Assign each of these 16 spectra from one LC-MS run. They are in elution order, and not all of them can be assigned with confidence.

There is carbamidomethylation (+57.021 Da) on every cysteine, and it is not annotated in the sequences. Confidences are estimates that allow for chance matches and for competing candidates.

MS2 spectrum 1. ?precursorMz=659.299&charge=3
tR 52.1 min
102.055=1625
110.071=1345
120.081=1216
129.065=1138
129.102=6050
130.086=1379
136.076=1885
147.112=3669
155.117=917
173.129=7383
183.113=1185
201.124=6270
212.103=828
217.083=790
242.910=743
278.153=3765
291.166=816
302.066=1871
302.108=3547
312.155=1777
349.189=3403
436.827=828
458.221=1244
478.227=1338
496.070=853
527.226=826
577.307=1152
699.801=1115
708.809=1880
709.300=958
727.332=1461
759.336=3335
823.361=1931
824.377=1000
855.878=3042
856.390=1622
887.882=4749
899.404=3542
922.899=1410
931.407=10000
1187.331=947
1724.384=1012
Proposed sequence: LSEQTERYDEM(ox)VEAMK as its M+1 isotope (confident, 99%)
Matched peaks: 931.407 y15++, 173.129 a2, 201.124 b2, 129.102 y1-H2O, 887.882 y14++, 278.153 y2, 147.112 y1, 899.404 y15-CH4SO++, 349.189 y3, 759.336 y12++, 823.361 y13++, 136.076 immonium Y, 708.809 y11++, 312.155 b3-H2O, 102.055 immonium E, 727.332 y12-CH4SO++, 922.899 y15-NH3++, 130.086 y1-NH3, 478.227 y4, 458.221 b4, 183.113 b2-H2O, 577.307 y5, 699.801 b11++, 217.083 int SE

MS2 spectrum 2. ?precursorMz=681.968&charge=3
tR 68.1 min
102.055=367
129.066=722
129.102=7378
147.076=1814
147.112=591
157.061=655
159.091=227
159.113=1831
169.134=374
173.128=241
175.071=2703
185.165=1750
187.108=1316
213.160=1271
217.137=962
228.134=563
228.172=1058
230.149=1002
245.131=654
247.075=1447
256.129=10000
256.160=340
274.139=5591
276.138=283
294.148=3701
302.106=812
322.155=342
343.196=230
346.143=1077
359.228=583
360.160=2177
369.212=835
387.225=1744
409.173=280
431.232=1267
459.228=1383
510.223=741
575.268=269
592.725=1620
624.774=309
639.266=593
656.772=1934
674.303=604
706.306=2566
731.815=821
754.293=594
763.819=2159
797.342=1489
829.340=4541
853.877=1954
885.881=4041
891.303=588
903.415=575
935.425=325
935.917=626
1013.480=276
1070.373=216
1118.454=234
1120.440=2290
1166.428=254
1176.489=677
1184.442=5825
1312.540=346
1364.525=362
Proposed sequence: SSVLMDVKPW(diox)DDETDM(ox)K (fairly confident, 85%)
Matched peaks: 256.129 b3-H2O, 129.102 y1-H2O, 1184.442 y9, 274.139 b3, 829.340 y13++, 885.881 y14++, 294.148 y2, 175.071 b2, 706.306 y11++, 1120.440 y9-CH4SO, 360.160 int LMD, 763.819 y12++, 656.772 y10++, 159.113 int SV-CO, 147.076 a2, 185.165 int VL-CO, 387.225 b4, 592.725 y9++, 797.342 y13-CH4SO++, 247.075 int MD, 459.228 int VLMD, 187.108 int SV, 213.160 int VL, 431.232 int SVLM, 346.143 int MDV, 228.172 int VK, 230.149 y2-CH4SO, 217.137 int LM-CO, 369.212 b4-H2O, 731.815 y12-CH4SO++, 510.223 y4, 157.061 b2-H2O, 245.131 int LM, 674.303 y11-CH4SO++, 754.293 y6, 639.266 y5, 147.112 y1, 359.228 a4, 102.055 immonium E, 1312.540 y10, 624.774 y10-CH4SO++, 276.138 y2-H2O, 409.173 y3, 575.268 y5-CH4SO, 1166.428 y9-H2O, 343.196 int DVK, 159.091 immonium W

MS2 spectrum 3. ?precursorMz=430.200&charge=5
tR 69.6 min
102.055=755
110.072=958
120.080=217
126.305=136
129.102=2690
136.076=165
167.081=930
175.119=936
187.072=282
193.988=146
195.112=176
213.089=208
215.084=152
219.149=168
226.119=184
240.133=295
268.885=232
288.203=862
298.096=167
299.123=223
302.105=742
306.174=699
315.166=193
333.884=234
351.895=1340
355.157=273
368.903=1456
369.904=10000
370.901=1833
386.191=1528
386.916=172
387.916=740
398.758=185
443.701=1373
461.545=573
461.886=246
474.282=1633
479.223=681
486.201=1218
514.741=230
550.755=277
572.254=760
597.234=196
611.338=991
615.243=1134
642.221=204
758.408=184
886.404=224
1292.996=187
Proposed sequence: EMKDELEKDAADCHWLR as its M+1 isotope (confident, 99%)
Matched peaks: 474.282 y3, 386.191 y5++, 443.701 y6++, 486.201 b4-H2O, 615.243 b5-H2O, 611.338 y4, 110.072 immonium H, 175.119 y1, 288.203 y2, 572.254 y9++, 102.055 a1, 306.174 y4++, 479.223 y7++, 550.755 b9-H2O++, 514.741 y8++, 886.404 y6, 315.166 int KDA

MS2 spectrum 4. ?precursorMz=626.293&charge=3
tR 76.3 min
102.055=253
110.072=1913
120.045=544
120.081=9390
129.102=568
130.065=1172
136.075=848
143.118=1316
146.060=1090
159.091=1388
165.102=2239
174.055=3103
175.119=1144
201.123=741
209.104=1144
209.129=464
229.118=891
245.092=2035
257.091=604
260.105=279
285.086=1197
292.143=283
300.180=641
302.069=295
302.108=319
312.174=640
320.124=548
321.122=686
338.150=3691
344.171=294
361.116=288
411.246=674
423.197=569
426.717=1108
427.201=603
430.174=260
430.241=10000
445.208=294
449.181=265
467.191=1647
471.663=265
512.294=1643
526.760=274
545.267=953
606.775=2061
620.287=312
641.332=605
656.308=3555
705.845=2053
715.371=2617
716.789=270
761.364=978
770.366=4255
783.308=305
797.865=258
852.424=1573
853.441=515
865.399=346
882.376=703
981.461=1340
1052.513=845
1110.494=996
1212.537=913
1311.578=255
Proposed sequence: FW(kyn)EVVCAEHGIDPTGR (fairly confident, 90%)
Matched peaks: 430.241 y4, 120.081 immonium F, 770.366 y14++, 338.150 b2, 656.308 y12++, 715.371 y7, 606.775 y11++, 705.845 y13++, 110.072 immonium H, 467.191 b3, 852.424 y8, 159.091 immonium W, 981.461 y9, 175.119 y1, 426.717 y8++, 761.364 y14-H2O++, 545.267 y5, 1212.537 y11, 229.118 int EV, 1052.513 y10, 201.123 int EV-CO, 641.332 y6-NH3, 423.197 int HGID, 320.124 int W(kyn)E, 865.399 y15++, 620.287 prec-H2O+++, 361.116 int CAE, 260.105 int VC, 526.760 y10++, 449.181 b3-H2O, 102.055 immonium E

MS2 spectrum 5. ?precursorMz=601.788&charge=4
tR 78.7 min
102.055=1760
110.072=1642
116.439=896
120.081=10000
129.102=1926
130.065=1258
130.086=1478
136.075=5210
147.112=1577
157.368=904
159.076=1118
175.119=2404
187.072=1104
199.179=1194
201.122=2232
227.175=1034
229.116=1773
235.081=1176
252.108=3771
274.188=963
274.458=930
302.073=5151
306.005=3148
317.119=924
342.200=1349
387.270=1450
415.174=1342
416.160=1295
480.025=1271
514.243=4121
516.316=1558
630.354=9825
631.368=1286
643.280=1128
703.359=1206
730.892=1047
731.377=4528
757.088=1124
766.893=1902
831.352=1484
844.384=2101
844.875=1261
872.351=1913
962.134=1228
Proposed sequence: NHYVEGGDAGNREN(deam)FINELVR (tentative, 55%); or NHYVEGGDAGN(deam)RENFINELVR (tentative, 40%)
Matched peaks (best match): 120.081 immonium F, 630.354 y5, 136.075 immonium Y, 731.377 y12++, 514.243 b4, 252.108 b2, 175.119 y1, 201.122 int VE-CO, 872.351 b8, 766.893 y13++, 229.116 int VE, 102.055 immonium E, 110.072 immonium H, 516.316 y4, 831.352 b15++, 387.270 y3, 342.200 int ELV, 415.174 b3, 235.081 b2-NH3, 643.280 b5, 159.076 int EG-CO, 187.072 int EG, 274.188 y2

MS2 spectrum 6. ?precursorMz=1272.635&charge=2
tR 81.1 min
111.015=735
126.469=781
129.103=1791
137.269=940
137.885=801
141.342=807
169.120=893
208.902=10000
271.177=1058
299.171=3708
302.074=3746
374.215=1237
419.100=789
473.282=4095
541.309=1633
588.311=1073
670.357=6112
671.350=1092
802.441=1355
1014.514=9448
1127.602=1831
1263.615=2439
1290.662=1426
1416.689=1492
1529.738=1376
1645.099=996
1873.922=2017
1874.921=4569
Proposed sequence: NALKNEPEEEVYLPDTIDVAGAR as its M+1 isotope (fairly confident, 90%)
Matched peaks: 1014.514 y10, 670.357 b6, 1874.921 y17 13C, 473.282 y5, 299.171 b3, 1263.615 prec-NH3++, 1873.922 y17, 1127.602 y11, 541.309 b5, 1416.689 b12, 1290.662 y12, 1529.738 b13, 802.441 y8, 374.215 y4, 588.311 y6, 271.177 a3

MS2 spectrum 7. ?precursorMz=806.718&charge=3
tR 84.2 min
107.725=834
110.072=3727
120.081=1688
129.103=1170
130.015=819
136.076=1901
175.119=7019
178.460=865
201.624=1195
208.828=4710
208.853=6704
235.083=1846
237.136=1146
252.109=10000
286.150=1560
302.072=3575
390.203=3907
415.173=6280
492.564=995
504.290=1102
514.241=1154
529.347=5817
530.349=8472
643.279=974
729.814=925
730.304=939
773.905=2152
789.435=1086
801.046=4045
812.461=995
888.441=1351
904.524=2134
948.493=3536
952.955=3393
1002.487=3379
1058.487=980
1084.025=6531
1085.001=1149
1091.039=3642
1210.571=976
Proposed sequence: NHYVEGGDAGNREN(deam)FINELIR (tentative, 50%); or NHYVEGGDAGN(deam)RENFINELIR (doubtful, 35%)
Matched peaks (best match): 252.109 b2, 175.119 y1, 1084.025 y19++, 415.173 b3, 801.046 prec-NH3+++, 110.072 immonium H, 952.955 y17++, 1002.487 y18++, 773.905 y13++, 904.524 y7, 136.076 immonium Y, 235.083 b2-NH3, 120.081 immonium F, 286.150 int RE, 888.441 y16++, 514.241 b4, 643.279 b5

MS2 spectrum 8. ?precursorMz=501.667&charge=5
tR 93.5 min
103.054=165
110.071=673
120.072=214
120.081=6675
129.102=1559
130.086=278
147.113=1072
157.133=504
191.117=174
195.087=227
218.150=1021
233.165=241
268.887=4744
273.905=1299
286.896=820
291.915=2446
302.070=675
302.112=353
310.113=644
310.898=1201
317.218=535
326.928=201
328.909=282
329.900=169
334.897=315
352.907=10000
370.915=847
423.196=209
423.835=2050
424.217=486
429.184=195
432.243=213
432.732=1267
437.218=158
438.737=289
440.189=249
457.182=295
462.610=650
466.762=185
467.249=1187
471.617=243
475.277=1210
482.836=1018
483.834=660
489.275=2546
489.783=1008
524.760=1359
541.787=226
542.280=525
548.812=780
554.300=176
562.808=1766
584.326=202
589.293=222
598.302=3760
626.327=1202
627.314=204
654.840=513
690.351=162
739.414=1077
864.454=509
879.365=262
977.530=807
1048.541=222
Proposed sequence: KLEGHELGLFAIFDGHLGHDVAK as its M+1 isotope (confident, 99%)
Matched peaks: 120.081 immonium F, 598.302 y11++, 489.275 b9++, 562.808 b10++, 129.102 y1-H2O, 524.760 y10++, 432.732 b8++, 626.327 y6, 467.249 y9++, 739.414 y7, 147.113 y1, 218.150 y2, 977.530 b9, 110.071 immonium H, 310.113 int DGH, 317.218 y3, 654.840 y12++, 864.454 b8, 424.217 b8-NH3++, 457.182 int FDGH, 438.737 y8++, 130.086 y1-NH3, 195.087 int GH, 589.293 y11-H2O++, 432.243 y4, 423.196 int DGHL, 554.300 b10-NH3++, 690.351 y13++

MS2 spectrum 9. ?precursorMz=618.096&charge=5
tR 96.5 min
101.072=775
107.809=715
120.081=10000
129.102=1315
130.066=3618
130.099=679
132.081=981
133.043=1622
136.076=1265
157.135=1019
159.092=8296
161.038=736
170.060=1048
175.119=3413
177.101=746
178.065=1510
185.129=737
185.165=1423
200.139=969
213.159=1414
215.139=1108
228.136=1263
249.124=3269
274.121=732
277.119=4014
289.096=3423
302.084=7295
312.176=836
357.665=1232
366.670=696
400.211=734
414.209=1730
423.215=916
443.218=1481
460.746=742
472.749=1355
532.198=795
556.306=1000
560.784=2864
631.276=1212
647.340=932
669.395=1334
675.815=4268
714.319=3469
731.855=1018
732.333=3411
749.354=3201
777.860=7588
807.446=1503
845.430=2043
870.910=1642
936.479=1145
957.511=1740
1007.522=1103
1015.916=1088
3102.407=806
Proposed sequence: CKDVGATLVICQWGFDDEANHLLMHR as its M+1 isotope (confident, 98%)
Matched peaks: 120.081 immonium F, 159.092 immonium W, 777.860 y13++, 675.815 y11++, 714.319 b7-H2O, 289.096 int CQ, 175.119 y1, 732.333 b7, 749.354 y12++, 560.784 y9++, 845.430 b8, 414.209 b8-H2O++, 870.910 y14++, 133.043 a1, 443.218 y3, 185.165 int LV-CO, 213.159 int LV, 472.749 b9++, 669.395 y5, 228.136 int VGA, 357.665 b7-H2O++, 631.276 b6, 215.139 int TL, 556.306 y4, 423.215 b8++, 312.176 y2, 532.198 int CQWG, 101.072 immonium Q, 460.746 y7++, 274.121 int IC, 366.670 b7++

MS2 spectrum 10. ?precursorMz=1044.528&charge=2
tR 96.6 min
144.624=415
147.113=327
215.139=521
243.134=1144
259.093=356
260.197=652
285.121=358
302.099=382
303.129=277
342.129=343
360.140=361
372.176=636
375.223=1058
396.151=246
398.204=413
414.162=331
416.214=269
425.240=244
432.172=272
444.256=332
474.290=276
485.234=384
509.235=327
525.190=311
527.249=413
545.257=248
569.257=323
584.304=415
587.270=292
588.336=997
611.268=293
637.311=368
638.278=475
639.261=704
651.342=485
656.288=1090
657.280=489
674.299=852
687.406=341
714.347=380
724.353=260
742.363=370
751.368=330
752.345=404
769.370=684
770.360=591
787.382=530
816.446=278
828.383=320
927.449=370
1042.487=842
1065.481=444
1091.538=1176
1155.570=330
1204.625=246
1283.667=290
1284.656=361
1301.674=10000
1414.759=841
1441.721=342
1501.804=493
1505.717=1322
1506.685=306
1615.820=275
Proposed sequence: IEETNSLPLGW(diox)EVNVDLK (fairly confident, 90%)
Matched peaks: 1301.674 y11, 1091.538 y9, 243.134 b2, 656.288 b6-H2O, 375.223 y3, 588.336 y5, 674.299 b6, 1414.759 y12, 769.370 b7-H2O, 260.197 y2, 372.176 b3, 770.360 b7-NH3, 787.382 b7, 215.139 a2, 1501.804 y13, 657.280 b6-NH3, 651.342 y11++, 714.347 int PLGW(diox)EV, 360.140 int EET, 1284.656 y11-NH3, 285.121 int TNS-H2O, 259.093 int EE, 342.129 int EET-H2O, 687.406 y6, 147.113 y1, 569.257 b5-H2O, 587.270 b5, 1283.667 y11-H2O, 816.446 y7, 303.129 int TNS, 474.290 y4, 1615.820 y14, 432.172 int ETNS, 416.214 int TNSL, 1204.625 y10

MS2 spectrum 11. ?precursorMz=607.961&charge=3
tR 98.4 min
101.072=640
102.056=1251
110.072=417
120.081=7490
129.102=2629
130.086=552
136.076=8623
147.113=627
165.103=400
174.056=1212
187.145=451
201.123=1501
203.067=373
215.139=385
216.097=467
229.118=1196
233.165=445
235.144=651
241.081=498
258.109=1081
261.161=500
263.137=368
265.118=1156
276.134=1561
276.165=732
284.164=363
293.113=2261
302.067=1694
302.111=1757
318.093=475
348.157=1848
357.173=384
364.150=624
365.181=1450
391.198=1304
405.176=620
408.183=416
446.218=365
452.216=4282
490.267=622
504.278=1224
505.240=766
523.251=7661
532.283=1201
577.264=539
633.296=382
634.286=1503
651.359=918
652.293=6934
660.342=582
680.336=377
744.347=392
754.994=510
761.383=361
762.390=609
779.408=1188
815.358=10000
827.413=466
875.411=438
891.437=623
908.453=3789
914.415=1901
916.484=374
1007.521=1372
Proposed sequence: FKDIFQEVYEASW(diox)K (fairly confident, 90%)
Matched peaks: 815.358 y6, 136.076 immonium Y, 523.251 y4, 120.081 immonium F, 652.293 y5, 452.216 y3, 908.453 b7, 129.102 y1-H2O, 293.113 int YE, 914.415 y7, 348.157 y2-NH3, 276.134 int FQ, 634.286 y5-H2O, 201.123 int DI-CO, 365.181 y2, 1007.521 b8, 391.198 b3, 102.056 immonium E, 504.278 b4, 229.118 int DI, 779.408 b6, 265.118 int YE-CO, 258.109 int QE, 505.240 y4-H2O, 235.144 int VY-CO, 101.072 immonium Q, 147.113 y1, 364.150 int YEA, 405.176 int FQE, 762.390 b6-NH3, 130.086 y1-NH3, 577.264 y9-H2O++, 261.161 int IF, 233.165 int IF-CO, 408.183 y6++, 263.137 int VY, 446.218 b7-NH3++

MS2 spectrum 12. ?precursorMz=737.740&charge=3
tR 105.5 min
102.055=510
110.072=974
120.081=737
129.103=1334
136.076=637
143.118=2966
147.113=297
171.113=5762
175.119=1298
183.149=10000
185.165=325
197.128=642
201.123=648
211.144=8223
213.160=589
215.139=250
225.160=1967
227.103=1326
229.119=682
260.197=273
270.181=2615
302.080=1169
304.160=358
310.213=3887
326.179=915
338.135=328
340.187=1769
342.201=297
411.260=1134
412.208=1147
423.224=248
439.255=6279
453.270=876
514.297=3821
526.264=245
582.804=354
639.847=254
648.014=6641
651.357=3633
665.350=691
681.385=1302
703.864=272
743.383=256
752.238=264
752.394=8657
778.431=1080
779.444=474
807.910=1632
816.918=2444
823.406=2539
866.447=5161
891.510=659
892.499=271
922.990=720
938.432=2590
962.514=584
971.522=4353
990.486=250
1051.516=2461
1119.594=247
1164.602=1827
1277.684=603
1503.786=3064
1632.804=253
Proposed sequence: GLVPIVEPEILLDGDHPIER (confident, 99%)
Matched peaks: 183.149 int PI-CO, 752.394 y13++, 211.144 int PI, 648.014 y17+++, 439.255 int PIVE, 171.113 b2, 866.447 y15++, 971.522 y17++, 310.213 int LVP, 514.297 y4, 651.357 y5, 1503.786 y13, 143.118 a2, 270.181 b3, 938.432 y8, 823.406 y7, 1051.516 y9, 816.918 y14++, 1164.602 y10, 340.187 int PEI, 807.910 y14-H2O++, 227.103 int EP, 681.385 int PEILLD, 175.119 y1, 412.208 y7++, 110.072 immonium H, 326.179 y5++, 453.270 int PEIL, 922.990 y16++, 665.350 int PIVEPE, 229.119 int VE, 201.123 int VE-CO, 197.128 int VP, 1277.684 y11, 213.160 int LV, 962.514 y17-H2O++, 102.055 immonium E, 304.160 y2, 582.804 y10++, 185.165 int LV-CO, 342.201 int IVE, 703.864 y12++, 743.383 y13-H2O++, 526.264 y9++

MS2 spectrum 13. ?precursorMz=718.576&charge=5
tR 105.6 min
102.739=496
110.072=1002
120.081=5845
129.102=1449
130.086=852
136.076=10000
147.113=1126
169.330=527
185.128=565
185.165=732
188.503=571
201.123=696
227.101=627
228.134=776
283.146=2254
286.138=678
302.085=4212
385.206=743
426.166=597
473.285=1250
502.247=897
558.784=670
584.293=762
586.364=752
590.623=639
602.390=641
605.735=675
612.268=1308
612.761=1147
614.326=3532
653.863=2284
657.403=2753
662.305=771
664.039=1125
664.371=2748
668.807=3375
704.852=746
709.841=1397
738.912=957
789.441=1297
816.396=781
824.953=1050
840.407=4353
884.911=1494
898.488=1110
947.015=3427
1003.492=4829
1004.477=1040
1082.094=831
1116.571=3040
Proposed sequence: RTENLPEYIFYDGPPFATGLPHYGHILAGTIK as its M+1 isotope (fairly confident, 90%)
Matched peaks: 136.076 immonium Y, 120.081 immonium F, 1003.492 b8, 840.407 b7, 614.326 b5, 947.015 y18++, 1116.571 b9, 664.371 y19+++ 13C, 653.863 y12++, 129.102 y1-H2O, 789.441 y15++, 147.113 y1, 664.039 y19+++, 898.488 y17++, 824.953 y16++, 110.072 immonium H, 738.912 y14++, 502.247 b8++, 130.086 y1-NH3, 228.134 int NL, 704.852 b11-H2O++, 201.123 y4-NH3++, 558.784 b9++, 602.390 y6, 227.101 int PE, 426.166 int FYD, 185.128 int LA

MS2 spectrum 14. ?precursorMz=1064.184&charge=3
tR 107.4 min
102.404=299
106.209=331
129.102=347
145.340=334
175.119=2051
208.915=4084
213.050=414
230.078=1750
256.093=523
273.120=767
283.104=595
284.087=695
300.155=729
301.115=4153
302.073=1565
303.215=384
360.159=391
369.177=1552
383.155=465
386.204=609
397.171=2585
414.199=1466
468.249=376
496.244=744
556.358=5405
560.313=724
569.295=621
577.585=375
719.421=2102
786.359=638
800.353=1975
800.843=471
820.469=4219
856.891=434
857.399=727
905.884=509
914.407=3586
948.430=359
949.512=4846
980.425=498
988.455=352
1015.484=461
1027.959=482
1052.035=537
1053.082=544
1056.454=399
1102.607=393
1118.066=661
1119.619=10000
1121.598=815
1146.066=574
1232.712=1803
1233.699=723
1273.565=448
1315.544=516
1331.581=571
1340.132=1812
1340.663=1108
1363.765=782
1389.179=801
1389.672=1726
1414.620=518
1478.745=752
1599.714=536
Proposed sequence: NN(deam)AIVCNIGHFDNEIDMLGLETYPGVKR (fairly confident, 90%); or N(deam)NAIVCNIGHFDNEIDMLGLETYPGVKR (doubtful, 10%)
Matched peaks (best match): 1119.619 y10, 556.358 y5, 949.512 y8, 820.469 y7, 301.115 b3, 914.407 b16++, 397.171 b4-NH3, 719.421 y6, 175.119 y1, 800.353 b14++, 1232.712 y11, 230.078 b2, 1389.672 y24++ 13C, 414.199 b4, 1389.179 y24++, 273.120 a3, 496.244 b5-NH3, 300.155 int N(deam)AI, 857.399 b15++ 13C, 560.313 y10++, 284.087 b3-NH3, 386.204 a4, 283.104 b3-H2O, 1146.066 y20++, 905.884 b16-NH3++, 1027.959 b18-NH3++, 856.891 b15++, 213.050 b2-NH3, 1056.454 b19-NH3++, 360.159 int IDM, 303.215 y2

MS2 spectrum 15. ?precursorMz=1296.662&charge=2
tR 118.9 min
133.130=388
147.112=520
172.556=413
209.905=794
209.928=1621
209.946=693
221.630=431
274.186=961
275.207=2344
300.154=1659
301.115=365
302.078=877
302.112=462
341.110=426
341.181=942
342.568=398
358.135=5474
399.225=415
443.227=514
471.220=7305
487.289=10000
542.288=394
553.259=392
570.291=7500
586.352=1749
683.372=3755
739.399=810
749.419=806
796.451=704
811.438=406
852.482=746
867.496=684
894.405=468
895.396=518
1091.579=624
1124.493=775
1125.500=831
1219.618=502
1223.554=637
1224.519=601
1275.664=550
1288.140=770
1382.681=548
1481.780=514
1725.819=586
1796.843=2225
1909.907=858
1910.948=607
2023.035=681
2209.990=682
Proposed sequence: (carb)-QEGLVLLADEVYQENVYVPDKK (fairly confident, 90%)
Matched peaks: 487.289 y4, 570.291 b5, 471.220 b4, 358.135 b3, 683.372 b6, 275.207 y2, 1796.843 y15, 586.352 y5, 300.154 int EGL, 341.181 int PDK, 749.419 y6, 1288.140 prec-NH3++, 796.451 b7, 867.496 b8, 2023.035 y17, 1091.579 y9, 1725.819 y14, 1382.681 y11, 147.112 y1, 443.227 a4, 1481.780 y12, 1219.618 y10, 341.110 b3-NH3, 399.225 int EGLV, 542.288 a5, 553.259 b5-NH3, 301.115 b2

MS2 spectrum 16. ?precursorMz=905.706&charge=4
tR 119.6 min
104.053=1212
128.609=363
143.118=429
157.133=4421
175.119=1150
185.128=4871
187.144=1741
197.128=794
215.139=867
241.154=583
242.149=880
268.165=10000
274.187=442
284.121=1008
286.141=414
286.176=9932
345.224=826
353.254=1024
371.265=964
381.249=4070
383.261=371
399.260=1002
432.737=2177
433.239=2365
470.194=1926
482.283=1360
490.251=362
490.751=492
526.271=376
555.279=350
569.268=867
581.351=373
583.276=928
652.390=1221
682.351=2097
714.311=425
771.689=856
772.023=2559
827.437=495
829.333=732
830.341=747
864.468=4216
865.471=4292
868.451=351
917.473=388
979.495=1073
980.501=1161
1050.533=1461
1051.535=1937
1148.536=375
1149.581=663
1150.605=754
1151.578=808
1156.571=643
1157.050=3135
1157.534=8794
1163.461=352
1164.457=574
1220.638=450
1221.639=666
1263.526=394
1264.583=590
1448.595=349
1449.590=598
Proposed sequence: no peptide assigned

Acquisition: Biological source: Arabidopsis thaliana. Experimental condition: strain: Columbia-0; genotype: wild type. Digest: trypsin. Peptides were fragmented with HCD and the spectra were recorded on Q Exactive HF.